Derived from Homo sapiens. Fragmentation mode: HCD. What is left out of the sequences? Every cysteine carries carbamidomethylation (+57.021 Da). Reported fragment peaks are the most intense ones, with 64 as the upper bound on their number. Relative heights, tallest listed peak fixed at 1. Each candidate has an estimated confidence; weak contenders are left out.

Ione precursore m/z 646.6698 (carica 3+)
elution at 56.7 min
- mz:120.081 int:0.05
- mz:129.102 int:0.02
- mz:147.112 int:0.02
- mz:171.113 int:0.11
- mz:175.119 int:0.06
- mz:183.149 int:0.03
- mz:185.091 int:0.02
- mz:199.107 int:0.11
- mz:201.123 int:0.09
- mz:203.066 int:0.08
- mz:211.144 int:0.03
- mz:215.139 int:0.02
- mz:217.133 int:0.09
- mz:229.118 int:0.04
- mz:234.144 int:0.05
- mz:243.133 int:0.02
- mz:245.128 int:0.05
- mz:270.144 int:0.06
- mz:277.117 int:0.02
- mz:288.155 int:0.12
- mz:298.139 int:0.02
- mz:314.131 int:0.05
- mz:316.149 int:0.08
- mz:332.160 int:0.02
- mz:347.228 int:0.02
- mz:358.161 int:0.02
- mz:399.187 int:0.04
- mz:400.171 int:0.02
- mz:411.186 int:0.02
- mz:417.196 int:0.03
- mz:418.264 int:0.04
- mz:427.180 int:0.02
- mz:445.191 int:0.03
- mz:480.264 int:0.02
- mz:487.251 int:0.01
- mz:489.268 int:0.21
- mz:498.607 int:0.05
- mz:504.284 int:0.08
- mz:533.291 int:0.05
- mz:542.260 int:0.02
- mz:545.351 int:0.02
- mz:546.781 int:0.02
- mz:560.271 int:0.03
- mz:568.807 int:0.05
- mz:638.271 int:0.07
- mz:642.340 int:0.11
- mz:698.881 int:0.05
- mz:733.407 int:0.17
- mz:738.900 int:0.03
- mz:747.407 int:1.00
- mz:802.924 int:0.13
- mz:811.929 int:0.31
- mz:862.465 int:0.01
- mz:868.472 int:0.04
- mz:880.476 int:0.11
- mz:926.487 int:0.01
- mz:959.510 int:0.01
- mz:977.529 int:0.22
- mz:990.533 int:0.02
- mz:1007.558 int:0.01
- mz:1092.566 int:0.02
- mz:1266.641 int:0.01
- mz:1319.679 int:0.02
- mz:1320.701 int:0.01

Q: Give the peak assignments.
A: 120.081 [Imm-F], 175.119 [y1+], 183.149 [int PL-CO], 201.123 [int N[Deamidated]L-CO], 203.066 [b2+], 211.144 [int PL], 215.139 [int TL], 229.118 [int N[Deamidated]L], 243.133 [int LE], 277.117 [int FE], 288.155 [a3+], 298.139 [b3-H2O+], 316.149 [b3+], 358.161 [int N[Deamidated]LE], 417.196 [a4+], 427.180 [b4-H2O+], 445.191 [b4+], 487.251 [int EPLF], 504.284 [y8++], 545.351 [y4+], 568.807 [y9++], 642.340 [y10++], 698.881 [y11++], 738.900 [y12-NH3++], 747.407 [y12++], 802.924 [y13-H2O++], 811.929 [y13++], 868.472 [y14++], 990.533 [y8-NH3+], 1007.558 [y8+], 1266.641 [y10-NH3+]

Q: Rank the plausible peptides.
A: SN[Deamidated]LEPLFEGYIETLRR, 99%